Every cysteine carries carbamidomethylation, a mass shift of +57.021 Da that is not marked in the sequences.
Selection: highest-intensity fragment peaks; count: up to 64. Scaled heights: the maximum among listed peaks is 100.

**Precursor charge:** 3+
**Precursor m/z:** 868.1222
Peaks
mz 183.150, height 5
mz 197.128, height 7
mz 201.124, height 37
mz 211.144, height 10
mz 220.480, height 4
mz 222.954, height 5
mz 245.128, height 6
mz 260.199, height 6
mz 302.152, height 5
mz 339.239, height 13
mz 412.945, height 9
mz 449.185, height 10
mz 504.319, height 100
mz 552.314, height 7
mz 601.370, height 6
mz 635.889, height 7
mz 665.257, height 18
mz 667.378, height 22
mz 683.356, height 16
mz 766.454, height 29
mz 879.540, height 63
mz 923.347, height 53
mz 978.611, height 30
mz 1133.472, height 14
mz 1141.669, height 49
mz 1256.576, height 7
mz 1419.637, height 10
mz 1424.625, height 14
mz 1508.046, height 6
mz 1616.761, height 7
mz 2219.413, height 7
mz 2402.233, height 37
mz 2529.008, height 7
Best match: VTPGFM[Oxidation]TDEEPLKYVIVYPFIK
Match confidence: 90%
PTMs: oxidation on M6 | Matched intensity: 71% | Cleavages seen: 8 of 21 | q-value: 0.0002 | Source protein: Putative chlorite dismutase (NVIE_029620, A0A060HQ41) | Taxon: Nitrososphaera viennensis | Observed mass: 2601.345 Da
Ions assigned:
504.319	y4
879.540	y7
1141.669	y9
201.124	b2
2402.233	y20
978.611	y8
766.454	y6
667.378	y5
665.257	int. PGFM[Oxidation]TD
339.239	int. PLK
211.144	int. PL
449.185	int. PGFM[Oxidation]
601.370	int. PLKYV
260.199	y2
245.128	int. PF
183.150	int. PL-28
302.152	int. PGF

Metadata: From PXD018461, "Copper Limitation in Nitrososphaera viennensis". The sample was sourced from Nitrososphaera viennensis EN76. The sample: strain: EN76; material: cells; treatment: copper limitation (TETA chelator); time: 13 days; extract: TRIzol protein extract. Proteins were cut into peptides with trypsin. The instrument used was Q Exactive Plus. The peak lists were processed by MaxQuant, which moves fragments of known charge to their 1+ m/z.